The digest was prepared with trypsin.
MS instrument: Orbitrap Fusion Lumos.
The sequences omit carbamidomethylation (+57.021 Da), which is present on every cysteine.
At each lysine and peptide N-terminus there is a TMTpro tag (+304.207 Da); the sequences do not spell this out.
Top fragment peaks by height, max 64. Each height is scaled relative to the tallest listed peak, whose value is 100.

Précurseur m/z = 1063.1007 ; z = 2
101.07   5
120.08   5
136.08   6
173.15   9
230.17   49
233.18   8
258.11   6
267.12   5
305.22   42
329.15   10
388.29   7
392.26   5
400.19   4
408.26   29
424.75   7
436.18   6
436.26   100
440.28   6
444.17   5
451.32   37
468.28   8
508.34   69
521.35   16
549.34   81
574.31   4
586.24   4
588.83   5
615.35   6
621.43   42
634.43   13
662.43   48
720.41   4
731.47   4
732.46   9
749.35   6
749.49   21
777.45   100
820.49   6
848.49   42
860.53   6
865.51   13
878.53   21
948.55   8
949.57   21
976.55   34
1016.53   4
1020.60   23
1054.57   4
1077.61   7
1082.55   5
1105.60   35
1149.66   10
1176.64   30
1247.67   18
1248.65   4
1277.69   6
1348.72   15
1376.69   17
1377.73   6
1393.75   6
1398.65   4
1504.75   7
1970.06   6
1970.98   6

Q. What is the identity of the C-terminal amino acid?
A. Residue: lysine (K).

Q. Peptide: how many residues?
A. Residue count: 14.

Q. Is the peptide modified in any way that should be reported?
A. No modification to report.

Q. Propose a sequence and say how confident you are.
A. MLIDAQEAAEQLGK
ID confidence: very strong, 99%

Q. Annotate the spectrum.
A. 101.07 is imm Q, 258.11 is internal QE, 305.22 is tag ion, 329.15 is internal AQE, 400.19 is internal AQEA, 408.26 is a1, 436.26 is b1, 444.17 is internal DAQE, 451.32 is y1, 508.34 is y2, 521.35 is a2, 549.34 is b2, 621.43 is y3, 634.43 is a3, 662.43 is b3, 731.47 is y4-H2O, 732.46 is y4-NH3, 749.49 is y4, 777.45 is b4, 848.49 is b5, 860.53 is y5-H2O, 878.53 is y5, 948.55 is a6, 949.57 is y6, 976.55 is b6, 1020.60 is y7, 1054.57 is prec-NH3++, 1105.60 is b7, 1149.66 is y8, 1176.64 is b8, 1247.67 is b9, 1277.69 is y9, 1376.69 is b10, 1504.75 is b11

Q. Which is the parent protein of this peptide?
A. Isoform 2 of Rap1 GTPase-GDP dissociation stimulator 1 (Rap1gds1, E9Q912-2), residues 428 to 441.

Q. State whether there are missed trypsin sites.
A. Missed cleavages: none.